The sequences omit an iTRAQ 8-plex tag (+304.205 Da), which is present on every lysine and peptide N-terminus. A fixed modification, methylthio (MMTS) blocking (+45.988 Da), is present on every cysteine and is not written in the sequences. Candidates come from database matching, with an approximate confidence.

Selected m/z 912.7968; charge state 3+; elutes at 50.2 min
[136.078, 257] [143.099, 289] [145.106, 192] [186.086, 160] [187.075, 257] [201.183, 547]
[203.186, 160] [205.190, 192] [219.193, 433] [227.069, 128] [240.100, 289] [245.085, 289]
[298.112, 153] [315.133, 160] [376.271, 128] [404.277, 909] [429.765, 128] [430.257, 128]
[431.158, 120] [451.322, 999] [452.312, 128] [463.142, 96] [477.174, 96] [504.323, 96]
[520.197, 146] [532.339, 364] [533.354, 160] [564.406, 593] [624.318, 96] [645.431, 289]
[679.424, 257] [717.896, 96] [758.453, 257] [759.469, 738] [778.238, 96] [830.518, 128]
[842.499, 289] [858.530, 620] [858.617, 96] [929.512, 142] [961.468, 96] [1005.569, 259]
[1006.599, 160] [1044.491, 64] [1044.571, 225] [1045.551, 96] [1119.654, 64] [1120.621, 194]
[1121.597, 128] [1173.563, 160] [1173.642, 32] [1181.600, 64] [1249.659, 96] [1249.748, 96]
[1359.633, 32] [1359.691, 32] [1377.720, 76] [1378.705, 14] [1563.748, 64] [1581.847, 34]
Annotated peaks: y1 at 451.322, y2 at 564.406, y3 at 679.424, y4 at 842.499, y5 at 929.512, y6 at 1044.571, y9 at 1359.633, b1 at 404.277, b2 at 532.339, b3 at 645.431, b4 at 759.469, b5 at 858.530, b7 at 1120.621, b8 at 1249.659, b9 at 1377.720, b9-H2O at 1359.691, internal QG at 186.086, imm Y at 136.078
Best candidate: VQLNVFDEQGEEDSYDLK (0.99)
Modifications: only the fixed ones
Elemental formula: C106[13C]14H186N28[15N]2O42
Precursor mass error: -2.4 ppm
Intensity explained: 49%
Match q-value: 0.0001
Protein match: Protein diaphanous homolog 1 (DIAPH1, O60610)
Protein positions: 360-377
Precursor neutral mass: 2735.369 Da
Residues whose order the peaks leave open: F6-D7, G10-E12

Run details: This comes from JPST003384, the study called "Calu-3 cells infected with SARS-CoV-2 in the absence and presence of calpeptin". The material is from Homo sapiens. Conditions of this sample: strain: Calu-3; material: cells. Proteins were digested with trypsin. For these measurements the instrument was TripleTOF 5600.